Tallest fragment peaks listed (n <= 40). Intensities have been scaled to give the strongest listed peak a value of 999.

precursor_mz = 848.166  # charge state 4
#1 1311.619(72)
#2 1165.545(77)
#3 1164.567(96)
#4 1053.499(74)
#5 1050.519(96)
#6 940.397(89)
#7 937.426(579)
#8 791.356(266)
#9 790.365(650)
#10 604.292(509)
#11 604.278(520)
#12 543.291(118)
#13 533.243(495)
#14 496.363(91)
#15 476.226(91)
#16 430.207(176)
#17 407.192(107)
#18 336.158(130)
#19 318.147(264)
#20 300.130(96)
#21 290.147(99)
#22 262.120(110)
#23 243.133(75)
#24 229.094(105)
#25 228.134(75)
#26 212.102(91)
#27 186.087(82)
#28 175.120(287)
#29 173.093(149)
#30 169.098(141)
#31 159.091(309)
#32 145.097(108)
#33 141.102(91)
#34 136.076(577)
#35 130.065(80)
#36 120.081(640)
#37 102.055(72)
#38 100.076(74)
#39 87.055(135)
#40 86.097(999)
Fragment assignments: 86.097 [immonium L/I] | 790.365 [y6] | 120.081 [immonium F] | 937.426 [y7] | 136.076 [immonium Y] | 604.278 [y5] | 533.243 [y4] | 159.091 [immonium W] | 175.120 [y1] | 318.147 [b3-H2O] | 430.207 [internal NPAF] | 173.093 [b2] | 169.098 [internal PA] | 87.055 [immonium N] | 336.158 [b3] | 543.291 [internal PAFNL] | 262.120 [internal FN] | 145.097 [a2] | 407.192 [b4] | 229.094 [internal NN] | 290.147 [y2] | 1050.519 [y8] | 1164.567 [y9] | 300.130 [internal NNA] | 212.102 [internal NP] | 476.226 [y3] | 141.102 [internal PA-CO] | 940.397 [b9-H2O] | 186.087 [internal NA] | 228.134 [internal LN] | 243.133 [internal LE] | 1053.499 [b10-H2O] | 102.055 [immonium E] | 1311.619 [y10]
First choice: ATYATSDFTLLELNNAANPAFNLFWAGWDR, probability 90%
Modifications: none
Elemental formula: C157H221N39O46
Share of listed intensity explained: 88%
Bonds covered: 13 of 29
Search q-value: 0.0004
Measured neutral mass: 3388.635 Da
Order not fixed by the main ion series: A1-T2, T5-A20

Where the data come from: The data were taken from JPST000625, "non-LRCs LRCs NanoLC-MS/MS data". The sample comes from Mus musculus. Sample details: material: neural progenitor cells (CD133+CD24–), lateral ganglionic eminence; genotype: Tet-on H2B-GFP transgenic; treatment: doxycycline pulse at E9.5; time: embryonic day 17.5. Proteolysis: trypsin. Instrument for these spectra: Q Exactive.